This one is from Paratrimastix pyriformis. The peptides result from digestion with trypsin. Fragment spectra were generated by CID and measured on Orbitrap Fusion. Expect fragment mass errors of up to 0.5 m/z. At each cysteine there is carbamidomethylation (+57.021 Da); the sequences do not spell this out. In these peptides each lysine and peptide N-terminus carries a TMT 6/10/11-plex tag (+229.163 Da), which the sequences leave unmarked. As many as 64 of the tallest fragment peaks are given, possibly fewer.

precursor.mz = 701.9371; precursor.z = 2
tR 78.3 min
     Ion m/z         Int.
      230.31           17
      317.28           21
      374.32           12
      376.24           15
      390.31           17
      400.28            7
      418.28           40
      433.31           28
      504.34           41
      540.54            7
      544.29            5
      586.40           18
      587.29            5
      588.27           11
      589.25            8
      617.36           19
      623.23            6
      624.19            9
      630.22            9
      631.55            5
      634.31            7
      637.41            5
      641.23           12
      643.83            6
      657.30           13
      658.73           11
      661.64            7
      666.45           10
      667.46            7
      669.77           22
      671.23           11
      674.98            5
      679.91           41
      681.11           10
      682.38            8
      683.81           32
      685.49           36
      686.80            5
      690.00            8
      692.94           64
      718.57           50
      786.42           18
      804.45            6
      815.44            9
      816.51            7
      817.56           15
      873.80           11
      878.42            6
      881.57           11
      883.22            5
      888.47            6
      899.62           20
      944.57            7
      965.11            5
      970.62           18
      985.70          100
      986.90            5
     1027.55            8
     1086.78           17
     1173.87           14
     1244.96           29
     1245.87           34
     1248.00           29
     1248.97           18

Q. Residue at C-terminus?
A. K = lysine.

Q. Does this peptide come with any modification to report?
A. Modifications to report: none.

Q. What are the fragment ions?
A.
317.28,b1
376.24,y1
390.31,a2
400.28,b2-H2O
418.28,b2
433.31,y2
504.34,y3
586.40,b4
587.29,b4 isotope
617.36,y4
685.49,b5
692.94,p-H2O 2+
718.57,y5
786.42,b6
817.56,y6
881.57,b7-H2O
888.47,y7
899.62,b7
970.62,b8
985.70,y8
986.90,y8 isotope
1027.55,b9
1086.78,y9

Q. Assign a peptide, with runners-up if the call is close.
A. STPAVTIAGK [very strong]

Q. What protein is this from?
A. Outer membrane protein (PAPYR_5865, A0ABQ8UGU1), residues 1314 to 1323.

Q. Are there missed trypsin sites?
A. Missed sites: 0.

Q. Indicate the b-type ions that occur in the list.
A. b1, b2, b4, b5, b6, b7, b8 and b9.

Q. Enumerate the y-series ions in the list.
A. y1, y2, y3, y4, y5, y6, y7, y8 and y9.